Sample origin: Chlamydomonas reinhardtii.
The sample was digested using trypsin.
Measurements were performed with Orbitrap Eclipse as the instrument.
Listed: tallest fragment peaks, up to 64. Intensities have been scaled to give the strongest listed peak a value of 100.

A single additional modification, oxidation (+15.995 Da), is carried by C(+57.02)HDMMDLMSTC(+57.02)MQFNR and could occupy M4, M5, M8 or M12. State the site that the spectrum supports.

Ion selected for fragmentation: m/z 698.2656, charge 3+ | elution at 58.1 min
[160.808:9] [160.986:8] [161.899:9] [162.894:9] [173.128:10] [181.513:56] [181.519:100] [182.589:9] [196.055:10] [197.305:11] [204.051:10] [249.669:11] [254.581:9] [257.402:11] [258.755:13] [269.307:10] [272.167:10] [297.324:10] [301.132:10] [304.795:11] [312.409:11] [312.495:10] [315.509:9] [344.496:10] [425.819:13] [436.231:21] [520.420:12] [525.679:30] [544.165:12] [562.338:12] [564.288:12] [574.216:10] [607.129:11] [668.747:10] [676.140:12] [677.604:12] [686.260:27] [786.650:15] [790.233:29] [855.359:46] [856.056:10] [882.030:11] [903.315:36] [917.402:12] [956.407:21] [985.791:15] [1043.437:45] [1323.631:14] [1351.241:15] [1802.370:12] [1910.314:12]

The modified residue is M8: C(+57.02)HDMMDLM(+15.99)STC(+57.02)MQFNR. Judged by b6 at 790.233 and b7 at 903.315, the fit is to M8 and not to M5. b4 at 544.165, b6 at 790.233 and b7 at 903.315 can be matched with the modification on M8, but not with it on M4. Ion(s) b8^2 at 525.679, y6 at 855.359 and y8 at 1043.437: match for M8, no match for M12.

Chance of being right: 0.99
Marked peaks:
855.359  y6
1043.437  y8
903.315  b7
525.679  b8^2
790.233  b6
956.407  y7
436.231  y3
544.165  b4
564.288  y4